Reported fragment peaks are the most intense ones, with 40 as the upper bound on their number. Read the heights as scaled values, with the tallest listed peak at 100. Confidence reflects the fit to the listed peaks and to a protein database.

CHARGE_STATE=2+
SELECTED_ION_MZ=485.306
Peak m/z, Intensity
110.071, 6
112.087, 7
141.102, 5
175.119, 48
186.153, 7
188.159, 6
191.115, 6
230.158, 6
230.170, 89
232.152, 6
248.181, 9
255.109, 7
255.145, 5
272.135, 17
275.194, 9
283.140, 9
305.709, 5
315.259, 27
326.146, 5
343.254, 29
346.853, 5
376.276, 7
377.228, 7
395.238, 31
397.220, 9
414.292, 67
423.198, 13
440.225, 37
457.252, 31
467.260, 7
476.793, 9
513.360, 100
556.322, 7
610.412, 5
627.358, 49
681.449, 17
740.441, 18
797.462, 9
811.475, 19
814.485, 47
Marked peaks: 175.119 (y1 +R); 457.252 (y4 +PAN); 556.322 (y5 +V); 627.358 (y6 +A); 343.254 (b1 +[+229.1629]-I); 414.292 (b2 +A); 513.360 (b3 +V); 610.412 (b4 +P); 681.449 (b5 +A); 272.135 (y2-17); 440.225 (y4-17); 315.259 (a1); 476.793 (precursor-17^2); 283.140 (PAN internal); 112.087 (imm R-17); 230.170 (intact tag)
Rank 1: [+229.1629]-IAVPANR (99%)
PTMs: a TMT 6/10/11-plex tag on the N-terminus
Elemental formula: C40[13C]4H77N12[15N]O11
Calculated monoisotopic mass: 968.5970 Da
Backbone bonds with an ion: 6 of 6
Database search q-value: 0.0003
Protein: RNA-binding protein PNO1 (PNO1, A0A8C0QF60)
Order not fixed by the main ion series: none

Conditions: Species sampled: Canis lupus familiaris. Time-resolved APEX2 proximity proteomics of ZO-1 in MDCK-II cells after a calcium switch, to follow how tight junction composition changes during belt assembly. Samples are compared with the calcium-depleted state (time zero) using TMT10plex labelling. Sample conditions: strain: MDCK-II. Proteins were cut into peptides with trypsin. The instrument in this experiment was Orbitrap Fusion Lumos.